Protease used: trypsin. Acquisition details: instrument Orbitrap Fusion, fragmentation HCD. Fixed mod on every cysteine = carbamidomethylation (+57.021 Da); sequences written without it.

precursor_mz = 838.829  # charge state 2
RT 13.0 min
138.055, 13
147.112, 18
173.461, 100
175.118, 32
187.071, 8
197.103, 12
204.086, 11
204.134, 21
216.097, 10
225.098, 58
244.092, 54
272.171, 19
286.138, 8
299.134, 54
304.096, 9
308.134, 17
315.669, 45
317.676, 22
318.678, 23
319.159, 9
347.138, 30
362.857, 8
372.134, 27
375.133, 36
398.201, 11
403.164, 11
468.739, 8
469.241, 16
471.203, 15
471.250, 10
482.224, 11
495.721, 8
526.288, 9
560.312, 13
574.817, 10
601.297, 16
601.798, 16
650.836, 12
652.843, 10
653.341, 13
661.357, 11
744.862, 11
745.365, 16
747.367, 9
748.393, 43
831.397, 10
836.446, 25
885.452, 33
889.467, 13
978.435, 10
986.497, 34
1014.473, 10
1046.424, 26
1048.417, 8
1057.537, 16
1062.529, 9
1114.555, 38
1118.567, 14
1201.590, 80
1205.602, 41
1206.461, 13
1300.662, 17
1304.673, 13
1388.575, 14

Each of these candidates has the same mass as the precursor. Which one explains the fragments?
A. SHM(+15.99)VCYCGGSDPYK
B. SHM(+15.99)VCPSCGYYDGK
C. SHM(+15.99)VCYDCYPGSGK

Candidate B, SHM(+15.99)VCPSCGYYDGK.

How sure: firm
Labelled peaks: 147.112 y1 | 197.103 a2 | 204.134 y2 | 225.098 b2 | 308.134 b3-64 | 319.159 y3 | 372.134 b3 | 471.203 b4 | 482.224 y4 | 1046.424 y9 | 1206.461 y10